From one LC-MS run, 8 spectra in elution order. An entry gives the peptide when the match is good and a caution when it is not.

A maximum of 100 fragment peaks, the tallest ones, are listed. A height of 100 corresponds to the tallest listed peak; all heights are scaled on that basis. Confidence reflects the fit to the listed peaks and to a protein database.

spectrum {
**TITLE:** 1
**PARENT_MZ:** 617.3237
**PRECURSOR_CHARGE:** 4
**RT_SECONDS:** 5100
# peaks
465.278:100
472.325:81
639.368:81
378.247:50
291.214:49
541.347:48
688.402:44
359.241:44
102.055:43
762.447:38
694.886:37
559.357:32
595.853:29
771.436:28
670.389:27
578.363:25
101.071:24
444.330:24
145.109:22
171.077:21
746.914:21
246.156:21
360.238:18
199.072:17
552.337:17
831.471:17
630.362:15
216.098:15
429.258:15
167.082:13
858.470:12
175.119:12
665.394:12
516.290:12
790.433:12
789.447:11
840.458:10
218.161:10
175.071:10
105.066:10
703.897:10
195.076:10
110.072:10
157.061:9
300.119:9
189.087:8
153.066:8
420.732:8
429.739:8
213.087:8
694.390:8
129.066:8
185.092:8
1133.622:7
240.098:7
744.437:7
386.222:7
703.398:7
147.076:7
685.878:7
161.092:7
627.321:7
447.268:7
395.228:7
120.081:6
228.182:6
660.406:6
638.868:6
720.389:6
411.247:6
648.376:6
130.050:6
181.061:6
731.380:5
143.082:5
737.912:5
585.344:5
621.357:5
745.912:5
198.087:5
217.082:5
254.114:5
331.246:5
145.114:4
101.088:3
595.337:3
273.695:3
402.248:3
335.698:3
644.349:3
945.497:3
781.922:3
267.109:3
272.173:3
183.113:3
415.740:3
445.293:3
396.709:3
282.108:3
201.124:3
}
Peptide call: [+144.1021]-TLLSETSSQSSK[+144.1021]S[+79.9663]PSLSSK[+144.1021]
Match probability: 99%
Not ruled out: n/a
Assignments: y_1+ (291.214), y_2+ (378.247), y_3+ (465.278), y_4+ (578.363), y_5+ (665.394), y_6+ (762.447), b_1+ (246.156), b_2+ (359.241), b_3+ (472.325), b_4+ (559.357), b_5+ (688.402), b_6+ (789.447), y_2-H2O+ (360.238), y_3-H2O+ (447.268), y_6-H2O+ (744.437), y_7-H3PO4+ (831.471), y_8-H3PO4++ (552.337), y_9-H3PO4++ (595.853), y_10-H3PO4++ (639.368), y_11-H3PO4++ (703.398), y_12-H3PO4++ (746.914), y_13-H3PO4++ (790.433), b_4-H2O+ (541.347), b_5-H2O+ (670.389), b_6-H2O+ (771.436), b_7-H2O+ (858.470), b_8-H2O+ (945.497), a_1+ (218.161), a_2+ (331.246), a_3+ (444.330), a_5+ (660.406), internal-SS-CO (147.076), internal-SS-H2O (157.061), internal-TS-CO (161.092), internal-PS-H2O (167.082), internal-TS-H2O (171.077), internal-SS (175.071), internal-LS-H2O (183.113), internal-PS (185.092), internal-TS (189.087), internal-SQ-H2O (198.087), internal-SE-H2O (199.072), internal-LS (201.124), internal-SQ (216.098), internal-SE (217.082), immonium Q (101.071), immonium E (102.055), whole tag (145.109), y_11-H3PO4++ iso1 (703.897)

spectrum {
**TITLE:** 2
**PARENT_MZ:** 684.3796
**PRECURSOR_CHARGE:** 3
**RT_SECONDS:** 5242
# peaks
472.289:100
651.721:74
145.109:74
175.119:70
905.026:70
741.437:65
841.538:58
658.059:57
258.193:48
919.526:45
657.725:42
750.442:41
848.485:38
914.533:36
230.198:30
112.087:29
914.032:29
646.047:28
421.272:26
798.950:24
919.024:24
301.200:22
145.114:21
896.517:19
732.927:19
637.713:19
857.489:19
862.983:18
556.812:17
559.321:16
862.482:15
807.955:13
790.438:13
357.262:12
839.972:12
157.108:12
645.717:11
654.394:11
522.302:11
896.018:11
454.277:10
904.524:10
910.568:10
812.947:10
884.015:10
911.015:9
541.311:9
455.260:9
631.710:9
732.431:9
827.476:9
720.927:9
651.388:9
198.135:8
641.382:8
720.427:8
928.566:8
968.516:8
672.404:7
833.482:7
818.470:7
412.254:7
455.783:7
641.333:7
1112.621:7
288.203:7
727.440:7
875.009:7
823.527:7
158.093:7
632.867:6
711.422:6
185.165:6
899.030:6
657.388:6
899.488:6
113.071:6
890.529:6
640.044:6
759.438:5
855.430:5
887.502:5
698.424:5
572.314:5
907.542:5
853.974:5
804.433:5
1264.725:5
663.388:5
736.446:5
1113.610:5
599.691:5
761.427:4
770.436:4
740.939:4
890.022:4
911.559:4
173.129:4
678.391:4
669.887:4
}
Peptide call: [+144.1021]-LVDSLSQRS[+79.9663]PK[+144.1021]PSLR
Match probability: 99%
Not ruled out: n/a
Assignments: y_1+ (175.119), y_2+ (288.203), y_6+ (841.538), y_6++ (421.272), b_1+ (258.193), b_2+ (357.262), b_3+ (472.289), b_4+ (559.321), b_5+ (672.404), b_6+ (759.438), b_7+ (887.502), b_8++ (522.302), y_1-H2O+ (157.108), y_1-NH3+ (158.093), y_4-NH3+ (455.260), y_6-H2O+ (823.527), y_7-H3PO4+ (910.568), y_7-H3PO4++ (455.783), y_10-H3PO4++ (641.382), y_13-H3PO4++ (798.950), y_14-H3PO4++ (848.485), b_3-H2O+ (454.277), b_4-H2O+ (541.311), b_5-H2O+ (654.394), b_9-H3PO4+ (1112.621), b_9-H3PO4++ (556.812), b_13-H3PO4++ (833.482), b_14-H3PO4++ (890.022), a_1+ (230.198), precursor-H3PO4+++ (651.721), immonium R-NH3 (112.087), whole tag (145.109), b_14-H3PO4++ iso1 (890.529)

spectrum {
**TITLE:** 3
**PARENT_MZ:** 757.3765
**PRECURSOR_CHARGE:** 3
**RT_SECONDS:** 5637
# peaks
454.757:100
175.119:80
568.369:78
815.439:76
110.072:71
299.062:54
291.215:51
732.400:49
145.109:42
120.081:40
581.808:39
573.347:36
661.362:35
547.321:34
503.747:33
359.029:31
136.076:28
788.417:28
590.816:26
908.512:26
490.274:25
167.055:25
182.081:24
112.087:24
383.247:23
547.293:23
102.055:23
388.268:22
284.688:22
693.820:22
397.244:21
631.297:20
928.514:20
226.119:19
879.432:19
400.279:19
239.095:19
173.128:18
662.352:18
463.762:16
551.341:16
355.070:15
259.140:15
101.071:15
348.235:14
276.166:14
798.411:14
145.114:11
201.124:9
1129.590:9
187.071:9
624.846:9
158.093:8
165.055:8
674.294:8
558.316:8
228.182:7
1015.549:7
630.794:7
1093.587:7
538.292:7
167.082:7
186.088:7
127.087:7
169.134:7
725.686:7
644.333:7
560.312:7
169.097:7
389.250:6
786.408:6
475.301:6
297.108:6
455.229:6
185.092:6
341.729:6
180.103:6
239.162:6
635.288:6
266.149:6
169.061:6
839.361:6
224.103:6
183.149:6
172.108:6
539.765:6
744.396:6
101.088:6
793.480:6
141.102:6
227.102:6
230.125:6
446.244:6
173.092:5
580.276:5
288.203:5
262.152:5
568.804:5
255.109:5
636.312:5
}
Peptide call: [+144.1021]-VRVS[+79.9663]PQDANSLM[+15.9949]ANGTLTR
Match probability: 99%
Not ruled out: n/a
Assignments: y_1+ (175.119), y_2+ (276.166), y_3+ (389.250), y_5+ (547.321), y_6+ (661.362), y_7+ (732.400), y_8+ (879.432), b_2+ (400.279), b_7++ (503.747), y_1-NH3+ (158.093), y_2-NH3+ (259.140), y_6-NH3+ (644.333), y_8-CH4SO+ (815.439), y_10-CH4SO+ (1015.549), y_11-CH4SO+ (1129.590), b_4-H3PO4+ (568.369), b_4-H3PO4++ (284.688), b_6-H3PO4+ (793.480), b_6-H3PO4++ (397.244), b_7-H3PO4+ (908.512), b_7-H3PO4++ (454.757), b_8-H3PO4++ (490.274), b_9-H3PO4+ (1093.587), b_9-H3PO4++ (547.293), b_10-H3PO4++ (590.816), b_10-H2O++ (630.794), immonium Q (101.071), immonium R-NH3 (112.087), whole tag (145.109)

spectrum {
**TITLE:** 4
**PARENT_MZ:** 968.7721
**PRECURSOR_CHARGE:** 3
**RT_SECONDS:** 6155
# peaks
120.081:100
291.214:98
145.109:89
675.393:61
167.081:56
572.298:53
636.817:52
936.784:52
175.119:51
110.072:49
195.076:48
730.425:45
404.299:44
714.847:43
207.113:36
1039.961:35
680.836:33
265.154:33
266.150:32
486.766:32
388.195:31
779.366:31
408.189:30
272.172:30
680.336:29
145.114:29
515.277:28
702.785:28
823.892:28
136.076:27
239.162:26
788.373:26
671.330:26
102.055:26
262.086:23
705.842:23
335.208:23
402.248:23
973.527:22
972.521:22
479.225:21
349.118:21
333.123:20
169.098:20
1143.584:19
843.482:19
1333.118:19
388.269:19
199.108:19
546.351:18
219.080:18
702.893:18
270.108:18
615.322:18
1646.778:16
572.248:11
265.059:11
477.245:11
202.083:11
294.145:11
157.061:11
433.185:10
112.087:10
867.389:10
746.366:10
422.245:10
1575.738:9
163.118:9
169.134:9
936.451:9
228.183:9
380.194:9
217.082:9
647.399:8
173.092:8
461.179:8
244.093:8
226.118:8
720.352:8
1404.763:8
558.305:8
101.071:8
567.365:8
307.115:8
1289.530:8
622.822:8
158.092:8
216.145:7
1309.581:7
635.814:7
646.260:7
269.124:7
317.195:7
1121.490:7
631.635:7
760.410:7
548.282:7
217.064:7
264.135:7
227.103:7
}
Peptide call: [+144.1021]-EK[+144.1021]EPAEGNESSEAPS[+79.9663]PVNAM[+15.9949]NSFV
Match probability: 85%
Not ruled out: something unlisted 15%
Assignments: y_2+ (265.154), b_2+ (546.351), b_3+ (675.393), b_5+ (843.482), b_5++ (422.245), b_6+ (972.521), b_6++ (486.766), b_7++ (515.277), b_8+ (1143.584), b_8++ (572.298), b_9++ (636.817), b_10++ (680.336), b_12+ (1575.738), b_12++ (788.373), b_13+ (1646.778), b_13++ (823.892), b_10-H2O++ (671.330), b_11-H2O++ (714.847), b_12-H2O++ (779.366), a_3+ (647.399), internal-NAM[+15.9949] (333.123), internal-M[+15.9949]NS (349.118), internal-PS[+79.9663]PV (461.179), internal-PS[+79.9663]PVNA (646.260), immonium E (102.055), immonium F (120.081), whole tag (145.109), b_10++ iso1 (680.836), b_6+ iso1 (973.527)

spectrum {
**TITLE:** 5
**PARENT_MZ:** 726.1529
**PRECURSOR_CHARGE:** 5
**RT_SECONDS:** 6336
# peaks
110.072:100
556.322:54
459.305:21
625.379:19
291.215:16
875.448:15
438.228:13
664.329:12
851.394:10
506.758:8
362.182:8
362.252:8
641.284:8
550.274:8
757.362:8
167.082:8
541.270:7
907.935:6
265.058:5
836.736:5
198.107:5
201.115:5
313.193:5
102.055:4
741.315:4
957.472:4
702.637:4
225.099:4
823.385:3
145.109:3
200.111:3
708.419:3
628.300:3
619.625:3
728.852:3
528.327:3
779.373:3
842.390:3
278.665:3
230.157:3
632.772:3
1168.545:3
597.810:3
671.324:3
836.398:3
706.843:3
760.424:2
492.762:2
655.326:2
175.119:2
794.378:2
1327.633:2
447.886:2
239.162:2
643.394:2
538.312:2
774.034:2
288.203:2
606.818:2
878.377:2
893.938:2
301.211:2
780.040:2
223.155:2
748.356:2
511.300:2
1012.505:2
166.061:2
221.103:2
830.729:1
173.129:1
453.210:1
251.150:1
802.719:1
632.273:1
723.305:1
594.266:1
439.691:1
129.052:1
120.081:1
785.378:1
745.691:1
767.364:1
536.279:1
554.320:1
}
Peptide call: [+144.1021]-RPFTNDHSLDEGMGLVHSNTATEHIPS[+79.9663]PAK[+144.1021]
Match probability: 99%
Not ruled out: n/a
Assignments: y_1+ (291.215), y_2+ (362.252), y_3+ (459.305), y_3++ (230.157), y_5++ (362.182), y_20+++ (767.364), b_1+ (301.211), b_5+ (760.424), b_6+ (875.448), b_6++ (438.228), b_7+ (1012.505), b_7++ (506.758), b_8++ (550.274), b_9++ (606.818), b_10++ (664.329), b_11++ (728.852), b_12++ (757.362), b_14++ (851.394), b_15++ (907.935), b_16++ (957.472), y_4-H3PO4+ (528.327), y_5-H3PO4+ (625.379), y_5-H3PO4++ (313.193), b_8-H2O++ (541.270), b_9-H2O++ (597.810), b_10-H2O++ (655.326), b_12-H2O++ (748.356), b_20-NH3++ (1168.545), internal-HI-CO (223.155), internal-HS (225.099), internal-HI (251.150), internal-PS[+79.9663] (265.058), internal-DHSL (453.210), immonium E (102.055), immonium H (110.072), immonium F (120.081), whole tag (145.109)

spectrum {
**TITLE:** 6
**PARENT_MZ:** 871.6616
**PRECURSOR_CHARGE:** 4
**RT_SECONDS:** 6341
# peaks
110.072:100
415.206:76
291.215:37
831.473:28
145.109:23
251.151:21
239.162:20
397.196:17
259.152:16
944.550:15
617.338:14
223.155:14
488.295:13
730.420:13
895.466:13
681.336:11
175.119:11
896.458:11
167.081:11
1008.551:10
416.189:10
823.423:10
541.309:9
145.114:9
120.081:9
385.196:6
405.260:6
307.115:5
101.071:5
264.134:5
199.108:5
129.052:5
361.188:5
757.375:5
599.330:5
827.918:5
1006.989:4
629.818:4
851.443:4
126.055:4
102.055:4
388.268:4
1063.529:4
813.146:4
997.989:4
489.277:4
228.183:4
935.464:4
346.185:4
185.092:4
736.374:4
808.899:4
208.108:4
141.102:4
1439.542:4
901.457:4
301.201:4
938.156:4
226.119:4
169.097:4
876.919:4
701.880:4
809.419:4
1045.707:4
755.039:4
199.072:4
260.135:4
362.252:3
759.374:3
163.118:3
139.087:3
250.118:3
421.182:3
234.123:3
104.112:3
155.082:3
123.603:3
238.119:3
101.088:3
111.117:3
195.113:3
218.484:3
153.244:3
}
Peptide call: [+144.1021]-NSS[+79.9663]PPPS[+79.9663]PNK[+144.1021]NNNAVDSGIHLTIEM[+15.9949]NK[+144.1021]
Match probability: 85%
Not ruled out: something unlisted 15%
Assignments: y_1+ (291.215), y_2+ (405.260), y_4+ (681.336), y_6+ (895.466), y_7+ (1008.551), y_11++ (701.880), y_15++ (901.457), b_1+ (259.152), b_2+ (346.185), y_3-CH4SO+ (488.295), y_4-CH4SO+ (617.338), y_5-CH4SO+ (730.420), y_6-CH4SO+ (831.473), y_7-CH4SO+ (944.550), y_17-NH3++ (1006.989), b_3-H3PO4+ (415.206), immonium E (102.055), immonium H (110.072), whole tag (145.109)

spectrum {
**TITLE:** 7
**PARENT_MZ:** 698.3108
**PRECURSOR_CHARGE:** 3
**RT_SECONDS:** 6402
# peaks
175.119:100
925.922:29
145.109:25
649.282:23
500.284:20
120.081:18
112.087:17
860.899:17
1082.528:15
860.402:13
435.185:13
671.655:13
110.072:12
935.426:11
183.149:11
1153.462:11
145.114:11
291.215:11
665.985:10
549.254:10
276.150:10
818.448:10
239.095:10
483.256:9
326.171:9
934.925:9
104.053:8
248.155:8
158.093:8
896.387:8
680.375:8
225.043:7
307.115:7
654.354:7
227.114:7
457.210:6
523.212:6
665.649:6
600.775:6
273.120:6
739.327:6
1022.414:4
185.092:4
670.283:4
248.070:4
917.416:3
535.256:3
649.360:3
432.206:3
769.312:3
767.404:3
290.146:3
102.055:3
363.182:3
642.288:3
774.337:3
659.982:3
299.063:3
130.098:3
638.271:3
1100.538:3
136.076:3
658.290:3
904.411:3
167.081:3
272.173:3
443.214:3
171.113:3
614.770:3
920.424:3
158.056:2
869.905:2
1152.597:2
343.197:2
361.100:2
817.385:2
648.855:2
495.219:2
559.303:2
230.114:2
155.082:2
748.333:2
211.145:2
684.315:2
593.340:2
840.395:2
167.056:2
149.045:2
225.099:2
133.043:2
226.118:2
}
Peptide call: [+144.1021]-MSC[+57.0215]FSRPSMSPT[+79.9663]PLDR
Match probability: 70%
Not ruled out: [+144.1021]-MSC[+57.0215]FSRPSMS[+79.9663]PTPLDR 25%
Assignments under the best match: y_1+ (175.119), y_2+ (290.146), y_4+ (500.284), b_1+ (276.150), b_2+ (363.182), b_3+ (523.212), b_4+ (670.283), b_6++ (457.210), b_8++ (549.254), b_9++ (614.770), b_10++ (658.290), y_1-NH3+ (158.093), y_2-NH3+ (273.120), y_4-NH3+ (483.256), y_6-H3PO4+ (680.375), y_7-H3PO4+ (767.404), y_10-H3PO4+ (1082.528), y_15-H3PO4++ (860.402), b_6-NH3+ (896.387), b_10-H2O++ (649.282), b_12-H3PO4++ (748.333), a_1+ (248.155), a_3+ (495.219), a_4+ (642.288), precursor-H3PO4+++ (665.649), internal-PS-H2O (167.081), internal-PL-CO (183.149), internal-PS (185.092), internal-PL (211.145), internal-SC[+57.0215] (248.070), internal-PLD (326.171), immonium M (104.053), immonium R-NH3 (112.087), immonium F (120.081), immonium C(cam) (133.043), whole tag (145.109), precursor-H3PO4+++ iso1 (665.985), y_15-H3PO4++ iso1 (860.899)

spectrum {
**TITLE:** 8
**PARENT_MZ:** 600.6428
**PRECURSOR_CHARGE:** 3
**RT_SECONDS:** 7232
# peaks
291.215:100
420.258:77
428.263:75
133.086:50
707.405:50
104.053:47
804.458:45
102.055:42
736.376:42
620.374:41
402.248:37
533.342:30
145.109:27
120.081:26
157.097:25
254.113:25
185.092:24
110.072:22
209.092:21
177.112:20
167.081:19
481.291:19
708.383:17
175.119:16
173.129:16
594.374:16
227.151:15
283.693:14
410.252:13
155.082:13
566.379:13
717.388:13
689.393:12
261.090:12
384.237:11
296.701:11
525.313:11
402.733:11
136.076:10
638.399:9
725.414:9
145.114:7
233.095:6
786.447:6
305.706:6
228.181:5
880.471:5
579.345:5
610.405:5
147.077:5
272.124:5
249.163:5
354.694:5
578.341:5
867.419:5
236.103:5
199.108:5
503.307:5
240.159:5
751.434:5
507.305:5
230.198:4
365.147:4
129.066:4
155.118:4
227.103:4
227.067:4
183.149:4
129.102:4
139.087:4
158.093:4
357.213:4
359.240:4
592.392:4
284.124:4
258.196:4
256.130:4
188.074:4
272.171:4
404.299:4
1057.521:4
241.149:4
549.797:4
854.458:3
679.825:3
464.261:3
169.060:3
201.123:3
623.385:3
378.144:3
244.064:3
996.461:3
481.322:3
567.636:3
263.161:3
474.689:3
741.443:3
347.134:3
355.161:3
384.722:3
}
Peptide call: [+144.1021]-ITS[+79.9663]PLMEPSSIEK[+144.1021]
Match probability: 99%
Not ruled out: n/a
Assignments: y_1+ (291.215), y_2+ (420.258), y_3+ (533.342), y_4+ (620.374), y_5+ (707.405), y_6+ (804.458), y_6++ (402.733), b_1+ (258.196), b_2+ (359.240), b_5+ (736.376), b_6+ (867.419), b_7+ (996.461), y_2-H2O+ (402.248), y_5-H2O+ (689.393), y_6-H2O+ (786.447), b_3-H3PO4+ (428.263), b_4-H3PO4+ (525.313), b_5-H3PO4+ (638.399), a_1+ (230.198), a_5+ (708.383), internal-PS-CO (157.097), internal-PS-H2O (167.081), internal-SI-CO (173.129), internal-PS (185.092), internal-EP-CO (199.108), internal-SI (201.123), internal-EP-H2O (209.092), internal-EP (227.103), internal-ME-CO (233.095), internal-PSS-H2O (254.113), internal-ME (261.090), internal-PSS (272.124), internal-S[+79.9663]PL (378.144), immonium E (102.055), immonium M (104.053), whole tag (145.109)

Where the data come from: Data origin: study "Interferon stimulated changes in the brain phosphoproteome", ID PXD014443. Sample: Mus musculus. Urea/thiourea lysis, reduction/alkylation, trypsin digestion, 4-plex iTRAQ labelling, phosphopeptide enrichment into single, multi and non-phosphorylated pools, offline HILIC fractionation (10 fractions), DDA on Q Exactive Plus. Experimental condition: material: primary astrocytes; extract: singly phosphorylated peptides; fraction: 2. enzyme=trypsin.